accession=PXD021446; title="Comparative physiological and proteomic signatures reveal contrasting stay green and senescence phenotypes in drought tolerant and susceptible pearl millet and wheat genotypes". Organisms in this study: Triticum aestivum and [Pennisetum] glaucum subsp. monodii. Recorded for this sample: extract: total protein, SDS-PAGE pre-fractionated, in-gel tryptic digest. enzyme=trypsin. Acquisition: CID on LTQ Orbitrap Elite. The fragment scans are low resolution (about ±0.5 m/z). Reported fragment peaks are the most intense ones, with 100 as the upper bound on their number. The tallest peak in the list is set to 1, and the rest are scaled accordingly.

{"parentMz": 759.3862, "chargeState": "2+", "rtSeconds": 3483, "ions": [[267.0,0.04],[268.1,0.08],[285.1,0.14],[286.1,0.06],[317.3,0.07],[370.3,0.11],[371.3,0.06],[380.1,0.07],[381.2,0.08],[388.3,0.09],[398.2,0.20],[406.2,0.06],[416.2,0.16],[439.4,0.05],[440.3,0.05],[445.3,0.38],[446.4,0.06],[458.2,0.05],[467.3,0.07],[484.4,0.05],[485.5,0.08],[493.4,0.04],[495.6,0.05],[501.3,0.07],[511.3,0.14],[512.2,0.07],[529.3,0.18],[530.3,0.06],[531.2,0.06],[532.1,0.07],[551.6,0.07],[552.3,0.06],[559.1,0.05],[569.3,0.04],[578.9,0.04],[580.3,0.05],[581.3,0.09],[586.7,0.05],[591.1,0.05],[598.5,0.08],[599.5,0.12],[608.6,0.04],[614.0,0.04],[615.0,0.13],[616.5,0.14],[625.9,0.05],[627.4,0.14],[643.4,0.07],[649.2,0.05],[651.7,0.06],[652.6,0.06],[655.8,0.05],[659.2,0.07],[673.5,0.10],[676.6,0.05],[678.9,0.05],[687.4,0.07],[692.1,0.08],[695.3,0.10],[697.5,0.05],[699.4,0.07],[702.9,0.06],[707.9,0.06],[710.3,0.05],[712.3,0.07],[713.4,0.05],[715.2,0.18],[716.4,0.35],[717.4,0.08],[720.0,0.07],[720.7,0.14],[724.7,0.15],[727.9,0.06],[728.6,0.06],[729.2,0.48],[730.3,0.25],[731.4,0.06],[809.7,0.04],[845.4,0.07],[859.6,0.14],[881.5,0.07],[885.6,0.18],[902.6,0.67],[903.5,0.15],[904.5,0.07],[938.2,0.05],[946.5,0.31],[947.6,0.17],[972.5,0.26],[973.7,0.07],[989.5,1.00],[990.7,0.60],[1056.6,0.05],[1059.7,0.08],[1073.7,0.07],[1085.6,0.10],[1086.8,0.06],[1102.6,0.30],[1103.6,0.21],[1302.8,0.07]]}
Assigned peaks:
317.3: y3 +AAR
388.3: y4 +A
445.3: y5 +G
845.4: y8 +DNK[Carbamyl]
902.6: y9 +G
989.5: y10 +S
1102.6: y11 +I
1302.8: y13 +SL
416.2: b4
529.3: b5 +I
673.5: b7 +SG
1073.7: b10 +DNK[Carbamyl]
370.3: y4-H2O
972.5: y10-NH3
1085.6: y11-NH3
285.1: b3-H2O
398.2: b4-H2O
511.3: b5-H2O
1056.6: b10-NH3
501.3: a5
598.5: y6-H2O or b6-H2O
616.5: y6 or b6
446.4: y5 iso1
530.3: b5 iso1
903.5: y9 iso1
973.7: y10-NH3 iso1
990.7: y10 iso1
1086.8: y11-NH3 iso1
1103.6: y11 iso1
Sequence: TNSLISGDNK[Carbamyl]GAAAR
Confidence in the match: 0.90
Chemical formula: C60H104N22O24
Calculated mass: 1516.7594 Da
Precursor error: -1.0 ppm
Intensity explained: 48%
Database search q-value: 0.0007
Neutral mass: 1516.758 Da